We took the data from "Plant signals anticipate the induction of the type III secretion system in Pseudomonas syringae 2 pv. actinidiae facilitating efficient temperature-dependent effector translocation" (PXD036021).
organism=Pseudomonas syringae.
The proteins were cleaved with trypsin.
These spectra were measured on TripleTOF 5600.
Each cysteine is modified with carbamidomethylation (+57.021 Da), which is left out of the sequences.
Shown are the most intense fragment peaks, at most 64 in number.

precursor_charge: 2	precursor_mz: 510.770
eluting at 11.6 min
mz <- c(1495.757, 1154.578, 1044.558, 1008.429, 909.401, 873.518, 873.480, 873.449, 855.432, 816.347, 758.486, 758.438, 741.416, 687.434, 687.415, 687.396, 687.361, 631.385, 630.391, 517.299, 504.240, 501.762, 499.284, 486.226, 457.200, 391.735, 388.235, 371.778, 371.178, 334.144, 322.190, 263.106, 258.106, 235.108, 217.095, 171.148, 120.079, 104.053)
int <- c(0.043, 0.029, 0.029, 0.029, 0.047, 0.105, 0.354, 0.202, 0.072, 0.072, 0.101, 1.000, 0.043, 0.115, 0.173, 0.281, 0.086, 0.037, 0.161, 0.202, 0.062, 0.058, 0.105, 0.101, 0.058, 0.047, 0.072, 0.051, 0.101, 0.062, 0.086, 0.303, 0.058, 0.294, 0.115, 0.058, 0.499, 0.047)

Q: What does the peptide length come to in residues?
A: Number of residues: 9.

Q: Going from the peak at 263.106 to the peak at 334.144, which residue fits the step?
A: The peaks are 71.038 apart, matching alanine (A) with residue mass 71.037.

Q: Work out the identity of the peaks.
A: 120.08 (F immonium); 235.11 (a2); 263.11 (b2); 334.14 (b3); 486.23 (b5-H2O); 499.28 (y4-H2O); 501.76 (p-H2O^2); 504.24 (b5); 517.30 (y4); 630.39 (y5); 687.40 (y6); 741.42 (y7-NH3); 758.44 (y7); 873.48 (y8)

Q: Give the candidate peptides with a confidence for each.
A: {"FDAGLEQLK": "98%"}

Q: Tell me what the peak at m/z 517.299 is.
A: What appears at m/z 517.299 is y4, namely the last 4 residues (EQLK), charge 1+.

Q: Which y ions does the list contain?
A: y4, y5, y6, y7 and y8.

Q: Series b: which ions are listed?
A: b2, b3 and b5.

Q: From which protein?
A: Dienelactone hydrolase (IV02_03560, A0A085VGH6), residues 115 to 123 (shared; other genes: 8).